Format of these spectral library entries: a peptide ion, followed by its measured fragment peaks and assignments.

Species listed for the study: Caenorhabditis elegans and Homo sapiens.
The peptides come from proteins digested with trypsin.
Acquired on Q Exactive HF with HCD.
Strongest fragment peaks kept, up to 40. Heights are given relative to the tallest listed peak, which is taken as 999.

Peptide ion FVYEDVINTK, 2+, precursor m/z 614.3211
86.097	591	immonium L/I
101.072	68	?
102.056	67	immonium E
110.072	117	?
120.081	999	immonium F
129.103	172	y1-H2O
130.087	123	y1-NH3
136.076	509	immonium Y
143.118	60	?
147.113	220	y1
169.098	118	?
171.113	80	?
175.120	144	?
201.124	89	?
215.140	146	?
219.149	836	a2
228.134	66	int. IN
229.117	62	?
230.096	72	?
243.134	70	?
244.166	83	?
247.144	205	b2
248.163	72	y2
258.090	144	?
265.118	106	int. YE-CO
276.168	71	?
293.114	76	int. YE
362.204	215	y3
408.140	154	int. YED
444.293	136	?
475.289	110	y4
493.758	167	?
507.209	80	int. VYED
616.342	144	?
689.384	94	y6
729.429	128	?
818.426	81	y7
889.458	73	?
981.486	156	y8
986.510	99	?
Assignment confidence: 0.99

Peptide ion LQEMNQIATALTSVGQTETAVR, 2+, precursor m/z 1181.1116
175.119	175	y1
225.123	71	b2-NH3
242.150	277	b2
243.109	144	int. NQ
258.109	90	int. QE
345.224	58	y3
356.194	82	int. NQI
357.123	72	?
371.192	298	b3
374.149	117	int. MNQ
389.148	63	int. QEM
446.273	126	y4
485.174	66	?
502.233	64	b4
503.190	117	int. QEMN
575.318	54	y5
598.265	66	b5-H2O
599.250	96	b5-NH3
614.221	80	?
616.275	152	b5
633.306	53	?
676.367	93	y6
710.281	53	?
727.307	168	b6-NH3
744.335	147	b6
840.392	62	b7-NH3
857.419	77	b7
861.443	437	y8
960.513	139	y9
1047.544	284	y10
1148.591	471	y11
1261.676	413	y12
1332.714	374	y13
1433.759	494	y14
1486.788	82	y15-H2O
1504.799	999	y15
1506.771	78	?
1617.880	322	y16
1745.942	107	y17
1859.990	130	y18
Assignment confidence: 0.99

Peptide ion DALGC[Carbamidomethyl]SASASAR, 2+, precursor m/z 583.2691
84.081	142	?
86.097	999	immonium L/I
101.071	70	?
110.072	127	?
129.103	223	?
130.087	150	?
136.076	171	?
143.118	73	?
147.113	280	?
159.077	173	a2
169.134	167	?
175.119	292	y1
180.102	719	?
187.072	250	b2
187.144	352	?
197.129	146	?
199.108	112	?
204.135	121	?
210.058	66	?
215.139	80	?
227.103	67	?
244.098	83	?
261.126	143	?
263.069	90	?
300.155	75	b3
305.182	119	?
316.161	62	y3-NH3
489.268	426	?
491.258	95	y5
494.240	77	?
519.313	154	?
550.789	89	?
562.297	109	y6
603.311	159	?
649.326	214	y7
789.413	100	?
809.355	166	y8
866.379	419	y9
904.436	286	?
950.392	126	?
Assignment confidence: 0.99

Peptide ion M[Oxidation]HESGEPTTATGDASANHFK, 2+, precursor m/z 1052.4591
204.077	131	?
221.104	577	b2-CH4SO
284.173	133	?
285.102	830	b2
288.205	114	?
332.138	120	?
350.146	272	b3-CH4SO
358.210	155	?
412.230	387	?
414.143	516	b3
431.240	251	y3
501.179	159	b4
623.241	495	b6-CH4SO
659.250	142	a6
687.237	635	b6
719.335	119	?
774.392	281	y7
905.873	128	b18++
944.443	123	?
945.464	215	?
946.454	198	y9
980.955	307	?
988.513	311	?
993.962	260	?
1002.964	528	?
1011.452	121	?
1011.964	261	?
1020.461	269	precursor-CH4SO++
1034.522	282	?
1043.462	170	precursor-H2O++
1047.490	255	y10
1118.522	197	y11
1219.568	118	y12
1399.670	147	y14-H2O
1400.647	183	y14-NH3
1417.664	999	y14
1593.722	122	?
1673.691	124	b17
1690.770	331	y17
1819.823	263	y18
Assignment confidence: 0.99

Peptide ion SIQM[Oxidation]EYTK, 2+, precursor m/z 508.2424
72.081	227	?
84.081	210	immonium K-NH3
86.097	342	immonium L/I
101.071	105	immonium Q
102.055	57	immonium E
110.072	216	?
115.087	48	?
120.081	125	?
129.102	308	y1-H2O
130.087	206	y1-NH3
136.076	55	immonium Y
143.081	51	?
147.113	425	y1
167.118	83	?
173.129	999	a2
175.119	132	?
195.076	46	?
197.128	61	?
201.088	65	?
201.123	128	b2
242.150	54	int. IQ
246.181	51	?
248.160	117	y2
259.075	43	?
294.181	221	?
362.684	48	?
378.130	68	?
395.230	65	?
399.178	66	y6-H2O++
411.227	44	y3
499.274	67	?
540.266	56	y4
544.237	121	?
657.326	86	?
671.301	49	?
733.354	46	?
734.333	91	?
751.359	76	y6-CH4SO
756.386	49	?
798.335	57	y6-NH3
Assignment confidence: 0.99